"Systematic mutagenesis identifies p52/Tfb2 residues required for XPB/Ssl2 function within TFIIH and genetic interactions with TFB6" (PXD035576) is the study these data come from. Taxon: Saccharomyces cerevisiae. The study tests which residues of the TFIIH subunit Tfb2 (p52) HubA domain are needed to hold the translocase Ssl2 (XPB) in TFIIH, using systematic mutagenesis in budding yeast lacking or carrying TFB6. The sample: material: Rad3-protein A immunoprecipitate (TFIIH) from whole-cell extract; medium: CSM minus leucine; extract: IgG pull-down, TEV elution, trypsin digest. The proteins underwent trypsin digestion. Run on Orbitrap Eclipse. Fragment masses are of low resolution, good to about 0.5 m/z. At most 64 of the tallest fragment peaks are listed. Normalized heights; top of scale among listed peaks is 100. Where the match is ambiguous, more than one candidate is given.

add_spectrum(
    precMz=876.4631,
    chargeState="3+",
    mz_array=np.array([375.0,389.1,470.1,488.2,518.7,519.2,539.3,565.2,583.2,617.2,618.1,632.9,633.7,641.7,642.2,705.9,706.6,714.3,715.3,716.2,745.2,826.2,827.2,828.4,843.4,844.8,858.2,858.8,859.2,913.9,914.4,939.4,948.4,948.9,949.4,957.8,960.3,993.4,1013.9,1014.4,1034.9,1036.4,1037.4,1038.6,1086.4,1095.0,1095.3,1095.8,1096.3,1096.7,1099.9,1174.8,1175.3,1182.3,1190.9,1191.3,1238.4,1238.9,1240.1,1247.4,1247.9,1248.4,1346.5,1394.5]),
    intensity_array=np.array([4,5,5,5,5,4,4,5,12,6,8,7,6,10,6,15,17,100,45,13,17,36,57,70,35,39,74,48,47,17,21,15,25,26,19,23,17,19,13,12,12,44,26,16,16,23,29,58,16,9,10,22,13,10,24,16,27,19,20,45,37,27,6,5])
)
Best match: LTESGLSITEWKPVTGTLPPMNQK [very likely, 90%]
Molecular formula: C117H191N29O37S
Matched intensity: 23%
Protein match: Heme A synthase COX15 (COX15, P40086)
Protein positions: 109-132
Species: Saccharomyces cerevisiae
Order not shown by the fragments: L1-G5, S7-I8, T9-W11, P13-V14, T15-T17, P20-M21, N22-K24
What each peak is: 389.1 [y3+]; 470.1 [b5-H2O+]; 488.2 [b5+]; 583.2 [b6-H2O+]; 617.2 [y5+]; 632.9 [y12-H2O++]; 642.2 [y12++]; 705.9 [y13++]; 714.3 [y6+]; 715.3 [y6+ M+1]; 827.2 [y7+]; 914.4 [y16++]; 957.8 [b18++]; 1013.9 [y18++]; 1086.4 [y10+]